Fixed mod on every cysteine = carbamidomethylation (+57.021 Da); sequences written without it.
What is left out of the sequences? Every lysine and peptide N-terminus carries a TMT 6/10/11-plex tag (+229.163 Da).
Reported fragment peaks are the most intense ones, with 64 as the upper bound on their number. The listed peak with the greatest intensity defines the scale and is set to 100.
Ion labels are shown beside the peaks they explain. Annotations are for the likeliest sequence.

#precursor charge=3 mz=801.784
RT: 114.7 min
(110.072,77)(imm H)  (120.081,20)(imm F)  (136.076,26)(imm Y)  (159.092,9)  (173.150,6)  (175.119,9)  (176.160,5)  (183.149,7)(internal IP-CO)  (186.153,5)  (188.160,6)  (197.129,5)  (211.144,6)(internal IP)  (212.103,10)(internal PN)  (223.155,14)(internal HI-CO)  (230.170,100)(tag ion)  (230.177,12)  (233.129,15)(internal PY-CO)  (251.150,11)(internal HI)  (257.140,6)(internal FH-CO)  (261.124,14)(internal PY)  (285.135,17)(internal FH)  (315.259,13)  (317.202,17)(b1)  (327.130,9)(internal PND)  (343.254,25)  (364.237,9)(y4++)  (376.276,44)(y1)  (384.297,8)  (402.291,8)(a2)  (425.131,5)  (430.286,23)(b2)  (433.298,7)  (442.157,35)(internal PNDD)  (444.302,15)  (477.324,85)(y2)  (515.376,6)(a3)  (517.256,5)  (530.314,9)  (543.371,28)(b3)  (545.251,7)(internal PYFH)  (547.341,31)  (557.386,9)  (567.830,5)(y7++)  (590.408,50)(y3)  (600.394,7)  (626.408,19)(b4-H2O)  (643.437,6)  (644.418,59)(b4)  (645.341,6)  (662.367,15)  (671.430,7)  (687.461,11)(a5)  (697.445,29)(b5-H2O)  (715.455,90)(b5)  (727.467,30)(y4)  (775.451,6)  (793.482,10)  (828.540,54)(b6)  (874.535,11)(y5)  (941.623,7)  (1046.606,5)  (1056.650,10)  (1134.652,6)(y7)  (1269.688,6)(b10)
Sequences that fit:
- SILTAIPNDDPYFHITK - near certain, 99%
Modifications: only the fixed ones; Calculated monoisotopic mass: 2402.3251 Da; Matched intensity: 79%; Bond coverage: 12 of 16; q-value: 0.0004; Neutral mass: 2402.330 Da; Order not fixed by the main ion series: P7-D10, P11-Y12

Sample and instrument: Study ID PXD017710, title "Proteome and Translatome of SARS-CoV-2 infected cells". In terms of species, the sample is from Homo sapiens. Recorded for this sample: run type: fraction series; material: cells; fraction: 7. The sample was digested using trypsin. The spectra come from Q Exactive HF, and fragmentation was by HCD.